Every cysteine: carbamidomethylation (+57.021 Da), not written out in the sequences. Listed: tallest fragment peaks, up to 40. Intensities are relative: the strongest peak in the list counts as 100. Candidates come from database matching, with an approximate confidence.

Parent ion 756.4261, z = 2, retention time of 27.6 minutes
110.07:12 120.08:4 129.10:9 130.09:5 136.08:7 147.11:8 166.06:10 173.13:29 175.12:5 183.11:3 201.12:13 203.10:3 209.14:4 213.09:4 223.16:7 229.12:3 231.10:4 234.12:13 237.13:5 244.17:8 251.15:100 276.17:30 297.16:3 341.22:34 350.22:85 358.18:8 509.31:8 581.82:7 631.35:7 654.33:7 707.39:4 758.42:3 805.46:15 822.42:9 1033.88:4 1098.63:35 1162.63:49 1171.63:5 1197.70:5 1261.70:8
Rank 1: LHVPLM(ox)PAQPAPPK (very strong, 99%)
Precursor error: +3.1 ppm; Matched intensity: 75%; Protein match: Coagulation factor XII (F12, P00748); Protein positions: 311-324
Ions assigned: [(251.15, "b2"), (350.22, "b3"), (1162.63, "y11"), (1098.63, "y11-CH4SO"), (341.22, "y3"), (805.46, "y8"), (110.07, "imm(H)"), (129.10, "y1-H2O"), (509.31, "y5"), (358.18, "int. PLM(ox)"), (1261.70, "y12"), (147.11, "y1"), (244.17, "y2"), (581.82, "y11²⁺"), (223.16, "a2"), (654.33, "int. PLM(ox)PAQ"), (631.35, "y12²⁺"), (1171.63, "b11"), (1197.70, "y12-CH4SO"), (237.13, "int. HV"), (130.09, "y1-NH3"), (707.39, "b6"), (209.14, "int. HV-CO"), (297.16, "int. PAQ")]

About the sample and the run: The sample comes from Homo sapiens. Recorded for this sample: material: blood plasma. Proteins were proteolysed with trypsin. Acquired with HCD fragmentation.